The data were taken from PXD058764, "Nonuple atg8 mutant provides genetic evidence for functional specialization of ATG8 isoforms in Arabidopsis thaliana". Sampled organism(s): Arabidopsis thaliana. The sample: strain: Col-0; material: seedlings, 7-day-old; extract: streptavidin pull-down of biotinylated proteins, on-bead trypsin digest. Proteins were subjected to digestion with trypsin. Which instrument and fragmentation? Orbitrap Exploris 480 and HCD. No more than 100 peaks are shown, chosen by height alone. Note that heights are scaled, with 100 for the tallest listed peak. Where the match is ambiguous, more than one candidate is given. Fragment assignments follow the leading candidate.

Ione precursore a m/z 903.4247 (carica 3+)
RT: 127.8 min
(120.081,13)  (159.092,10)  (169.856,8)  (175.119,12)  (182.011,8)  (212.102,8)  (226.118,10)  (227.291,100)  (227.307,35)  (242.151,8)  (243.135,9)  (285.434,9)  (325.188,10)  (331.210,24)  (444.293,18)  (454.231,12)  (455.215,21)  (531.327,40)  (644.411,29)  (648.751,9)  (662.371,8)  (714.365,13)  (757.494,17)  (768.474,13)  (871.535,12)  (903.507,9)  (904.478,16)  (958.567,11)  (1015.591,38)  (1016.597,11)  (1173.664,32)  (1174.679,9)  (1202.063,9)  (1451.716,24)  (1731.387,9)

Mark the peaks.
- y1 +R, 175.119
- y3 +GV, 331.210
- y4 +L, 444.293
- y5 +S, 531.327
- y6 +I, 644.411
- y7 +L, 757.494
- y8 +N, 871.535
- y9 +S, 958.567
- y10 +G, 1015.591
- y12 +GT, 1173.664
- y14 +C(+45.99)E, 1451.716
- b6, 714.365
- b2-H2O, 212.102
- b3-H2O, 325.188
- b4-H2O, 454.231
- b4-NH3, 455.215
- int(IE), 243.135
- W immonium, 159.092
- y10 13C, 1016.597

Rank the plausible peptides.
QTIELEWNNEC(+45.99)EGTGSNLISLGVR
Est. probability: 99%

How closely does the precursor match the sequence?
Using the theoretical m/z of 903.4267, one obtains an error of -2.2 ppm.

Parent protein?
Methylcrotonoyl-CoA carboxylase subunit alpha, mitochondrial (MCCA, Q42523), residues 548 to 571; it is shared, with other genes numbering 2.

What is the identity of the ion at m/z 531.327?
Ion: y5. m/z: 531.327. Corresponds to the last 5 residues (SLGVR), charge 1+.

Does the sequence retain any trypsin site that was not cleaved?
Missed cleavages: none.